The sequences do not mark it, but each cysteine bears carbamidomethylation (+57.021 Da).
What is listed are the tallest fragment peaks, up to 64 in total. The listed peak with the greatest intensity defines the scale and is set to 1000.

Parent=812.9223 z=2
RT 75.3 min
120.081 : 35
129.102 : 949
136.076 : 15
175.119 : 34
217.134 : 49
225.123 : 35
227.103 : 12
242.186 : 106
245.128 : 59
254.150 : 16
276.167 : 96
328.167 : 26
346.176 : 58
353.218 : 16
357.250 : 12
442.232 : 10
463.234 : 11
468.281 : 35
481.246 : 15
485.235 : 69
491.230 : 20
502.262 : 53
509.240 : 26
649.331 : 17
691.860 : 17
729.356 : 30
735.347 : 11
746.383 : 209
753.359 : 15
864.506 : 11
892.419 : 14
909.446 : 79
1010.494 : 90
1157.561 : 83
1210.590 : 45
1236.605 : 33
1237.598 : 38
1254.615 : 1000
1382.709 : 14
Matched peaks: imm F at 120.081 | imm Y at 136.076 | y1 at 175.119 | internal PF-CO at 217.134 | b2-H2O at 225.123 | internal PE at 227.103 | internal LK at 242.186 | internal PF at 245.128 | y2 at 276.167 | internal PFT-H2O at 328.167 | internal PFT at 346.176 | b3-H2O at 353.218 | b4 at 468.281 | y4-NH3 at 485.235 | y4 at 502.262 | internal PFTY at 509.240 | y5 at 649.331 | y11 2+ at 691.860 | y6-NH3 at 729.356 | y6 at 746.383 | internal PFTYPF at 753.359 | y7-NH3 at 892.419 | y7 at 909.446 | y8 at 1010.494 | y9 at 1157.561 | y10-H2O at 1236.605 | y10-NH3 at 1237.598 | y10 at 1254.615 | y11 at 1382.709
Possible sequences:
1. [Acetyl]-SLKPFTYPFPETR (firm)
Modifications: acetylation on the N-terminus
Molecular formula: C78H113N17O21
Theoretical neutral mass: 1623.8297 Da
Precursor mass error: +0.2 ppm
Share of listed intensity explained: 68%
From protein: Membrane-anchored junction protein (MAJIN, Q3KP22)
Residues: 2-14
Precursor neutral mass: 1623.830 Da
Residues whose order the peaks leave open: S1-L2, P10-E11

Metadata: This sample is of Homo sapiens origin. Recorded for this sample: clinical group: histologically normal; time: adult; material: testis; extract: basic reversed-phase peptide fractionation; method: basic reversed-phase fractionation, LTQ Orbitrap Elite; fraction: 24. The digest was prepared with trypsin. Fragmentation | HCD.